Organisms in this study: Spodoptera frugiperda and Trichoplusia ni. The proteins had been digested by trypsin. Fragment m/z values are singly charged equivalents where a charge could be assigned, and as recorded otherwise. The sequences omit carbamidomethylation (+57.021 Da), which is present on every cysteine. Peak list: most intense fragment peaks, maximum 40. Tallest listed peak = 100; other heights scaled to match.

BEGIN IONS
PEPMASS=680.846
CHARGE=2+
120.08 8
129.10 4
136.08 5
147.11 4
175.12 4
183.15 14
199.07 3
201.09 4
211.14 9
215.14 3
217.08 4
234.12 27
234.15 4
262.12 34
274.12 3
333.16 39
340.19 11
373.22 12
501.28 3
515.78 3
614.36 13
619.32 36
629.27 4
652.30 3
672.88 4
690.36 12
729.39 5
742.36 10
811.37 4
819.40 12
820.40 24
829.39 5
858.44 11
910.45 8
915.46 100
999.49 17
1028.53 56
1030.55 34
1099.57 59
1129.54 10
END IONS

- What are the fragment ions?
  120.08 = immonium F | 175.12 = y(1) | 234.12 = a(2) | 262.12 = b(2) | 333.16 = b(3) | 373.22 = y(3) | 501.28 = y(4) | 614.36 = y(5) | 729.39 = y(6) | 858.44 = y(7) | 915.46 = y(8) | 1028.53 = y(9) | 1099.57 = y(10)

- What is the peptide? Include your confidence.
  NFAIGQ[Deamidated]DIQPTR
Estimated probability: 99%

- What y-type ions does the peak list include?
  y1, y3, y4, y5, y6, y7, y8, y9 and y10.

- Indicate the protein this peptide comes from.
  60S ribosomal protein L7a (LOC118262928, A0A2H1WFE5, Spodoptera frugiperda), residues 40 to 51 (shared; other genes: 1).

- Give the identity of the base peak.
  The ion observed at m/z 915.46 is y(8). It represents the last 8 residues (GQDIQPTR), charge 1+.